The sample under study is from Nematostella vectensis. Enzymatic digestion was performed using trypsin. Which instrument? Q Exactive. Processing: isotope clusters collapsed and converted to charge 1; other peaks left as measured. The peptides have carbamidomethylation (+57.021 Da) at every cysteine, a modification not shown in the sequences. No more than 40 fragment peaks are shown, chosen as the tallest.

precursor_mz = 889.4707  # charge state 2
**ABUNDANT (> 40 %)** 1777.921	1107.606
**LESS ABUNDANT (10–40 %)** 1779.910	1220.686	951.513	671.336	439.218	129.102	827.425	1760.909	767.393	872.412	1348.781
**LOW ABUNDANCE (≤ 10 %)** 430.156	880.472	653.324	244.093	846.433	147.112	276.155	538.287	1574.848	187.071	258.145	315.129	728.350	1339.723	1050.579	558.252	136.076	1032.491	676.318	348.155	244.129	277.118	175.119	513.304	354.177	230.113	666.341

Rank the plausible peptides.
{"GEQDKLGVALTQVYEK": 0.99}

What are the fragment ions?
precursor: 1777.921
y10: 1107.606
y11: 1220.686
y8: 951.513
b6: 671.336
y3: 439.218
y1-H2O: 129.102
b8: 827.425
y6: 767.393
y12: 1348.781
b4: 430.156
y7: 880.472
b6-H2O: 653.324
int. QD: 244.093
y1: 147.112
y2: 276.155
y4: 538.287
y14-NH3: 1574.848
b2: 187.071
y2-H2O: 258.145
b3: 315.129
b7: 728.350
b13: 1339.723
y9: 1050.579
b5: 558.252
imm(Y): 136.076
int. DK: 244.129
int. TQ: 230.113
y5: 666.341

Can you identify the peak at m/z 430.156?
That's b4 at m/z 430.156, in other words the first 4 residues (GEQD), charge 1+.

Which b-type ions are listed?
b2, b3, b4, b5, b6, b7, b8 and b13.

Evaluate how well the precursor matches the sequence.
That is an error of +0.6 ppm, since the calculated m/z is 889.4702.

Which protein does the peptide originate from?
K Homology domain-containing protein (NEMVEDRAFT_v1g211503, A7SFJ6), residues 324 to 339.